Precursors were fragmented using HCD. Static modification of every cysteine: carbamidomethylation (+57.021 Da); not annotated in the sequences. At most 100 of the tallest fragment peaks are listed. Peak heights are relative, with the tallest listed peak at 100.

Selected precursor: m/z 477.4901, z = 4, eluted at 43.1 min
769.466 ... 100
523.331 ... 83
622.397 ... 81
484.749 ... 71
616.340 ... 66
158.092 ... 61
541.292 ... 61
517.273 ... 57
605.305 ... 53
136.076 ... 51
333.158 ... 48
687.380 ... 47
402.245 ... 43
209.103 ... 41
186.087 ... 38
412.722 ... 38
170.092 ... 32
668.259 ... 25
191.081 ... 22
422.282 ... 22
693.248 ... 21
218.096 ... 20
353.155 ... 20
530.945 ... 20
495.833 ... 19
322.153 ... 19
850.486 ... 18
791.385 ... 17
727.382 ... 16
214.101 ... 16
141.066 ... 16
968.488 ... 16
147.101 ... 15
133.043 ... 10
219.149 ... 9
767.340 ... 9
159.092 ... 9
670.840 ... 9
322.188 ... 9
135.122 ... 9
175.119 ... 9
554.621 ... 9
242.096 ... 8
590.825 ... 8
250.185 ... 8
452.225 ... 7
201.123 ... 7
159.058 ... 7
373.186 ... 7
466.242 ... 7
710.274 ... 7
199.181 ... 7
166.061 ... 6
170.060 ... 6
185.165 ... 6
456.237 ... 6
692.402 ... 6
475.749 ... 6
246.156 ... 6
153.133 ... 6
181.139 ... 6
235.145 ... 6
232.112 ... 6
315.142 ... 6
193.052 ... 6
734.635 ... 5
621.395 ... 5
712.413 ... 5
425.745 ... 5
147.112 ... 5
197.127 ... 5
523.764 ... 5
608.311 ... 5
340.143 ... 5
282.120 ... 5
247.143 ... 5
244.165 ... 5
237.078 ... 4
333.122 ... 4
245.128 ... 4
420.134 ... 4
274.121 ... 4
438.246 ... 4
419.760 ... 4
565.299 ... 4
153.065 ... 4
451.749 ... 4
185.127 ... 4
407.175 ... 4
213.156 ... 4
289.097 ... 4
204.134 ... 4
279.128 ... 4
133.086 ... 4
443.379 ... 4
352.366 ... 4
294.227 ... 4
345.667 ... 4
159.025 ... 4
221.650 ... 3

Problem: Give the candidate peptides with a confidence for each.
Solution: NMAHLCVIGSHAVN[+0.9840]GVAR
Confidence: secure, 99%
Alternatives: none close

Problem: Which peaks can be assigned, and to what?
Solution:
133.04,imm C(cam)
158.09,y1-NH3
175.12,y1
218.10,a2
246.16,y2
282.12,GSH internal
322.19,AHL internal
340.14,MAH internal
353.16,GSHA internal
402.25,y4
412.72,y8^2+
456.24,y9^2+
475.75,y10-H2O^2+
484.75,y10^2+
517.27,y5
530.95,y15^3+
541.29,y11^2+
554.62,y16^3+
590.83,y12^2+
616.34,y6
670.84,y13^2+
687.38,y7
710.27,b6-NH3
727.38,y14^2+
968.49,y10

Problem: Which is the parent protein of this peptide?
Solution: Glycogen phosphorylase, brain form (PYGB, P11216), residues 441 to 458.

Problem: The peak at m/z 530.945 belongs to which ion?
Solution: The peak at m/z 530.945 is y15^3+: the last 15 residues (HLCVIGSHAVNGVAR), charge 3+.

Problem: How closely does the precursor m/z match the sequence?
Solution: The deviation from the calculated m/z of 477.4898 is +0.6 ppm.